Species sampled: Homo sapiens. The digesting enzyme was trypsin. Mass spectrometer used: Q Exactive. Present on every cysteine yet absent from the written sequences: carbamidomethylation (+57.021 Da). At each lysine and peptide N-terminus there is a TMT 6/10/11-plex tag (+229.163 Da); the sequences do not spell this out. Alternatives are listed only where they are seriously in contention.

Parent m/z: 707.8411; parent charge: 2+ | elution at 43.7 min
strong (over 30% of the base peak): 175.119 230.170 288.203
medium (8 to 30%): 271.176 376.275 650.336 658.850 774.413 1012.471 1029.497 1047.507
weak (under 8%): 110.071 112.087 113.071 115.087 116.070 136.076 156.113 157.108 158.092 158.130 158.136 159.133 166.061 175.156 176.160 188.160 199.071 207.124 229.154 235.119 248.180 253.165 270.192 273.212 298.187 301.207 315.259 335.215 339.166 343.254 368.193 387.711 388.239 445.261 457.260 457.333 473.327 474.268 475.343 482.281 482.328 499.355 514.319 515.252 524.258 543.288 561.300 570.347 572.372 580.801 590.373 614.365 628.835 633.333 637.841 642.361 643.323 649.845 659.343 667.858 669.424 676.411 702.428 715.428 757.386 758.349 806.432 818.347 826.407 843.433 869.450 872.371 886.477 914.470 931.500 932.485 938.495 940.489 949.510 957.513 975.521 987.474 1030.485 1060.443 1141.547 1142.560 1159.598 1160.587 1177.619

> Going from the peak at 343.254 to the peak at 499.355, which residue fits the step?
Gap 156.101: arginine (R), residue mass 156.101.

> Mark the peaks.
y1 (175.119) | y2 (288.203) | y4 (474.268) | b1 (343.254) | b2 (499.355) | b4 (774.413) | b4++ (387.711) | y1-H2O (157.108) | y1-NH3 (158.092) | y2-H2O (270.192) | y2-NH3 (271.176) | y5-H3PO4 (543.288) | y7-H3PO4 (818.347) | b2-NH3 (482.328) | b3-NH3 (642.361) | b4-NH3 (757.386) | b5-H3PO4 (843.433) | b6-H3PO4 (914.470) | b7-H3PO4 (1029.497) | b7-H3PO4++ (515.252) | a1 (315.259) | precursor-H3PO4++ (658.850) | imm. R-NH3 (112.087) | intact tag (230.170)

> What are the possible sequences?
#1 LRCDS(ph)ADLR, firm, 99%

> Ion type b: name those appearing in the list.
b1, b2 and b4.

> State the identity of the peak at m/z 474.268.
What appears at m/z 474.268 is y4, namely the last 4 residues (ADLR), charge 1+.

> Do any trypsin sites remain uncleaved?
1: after R2.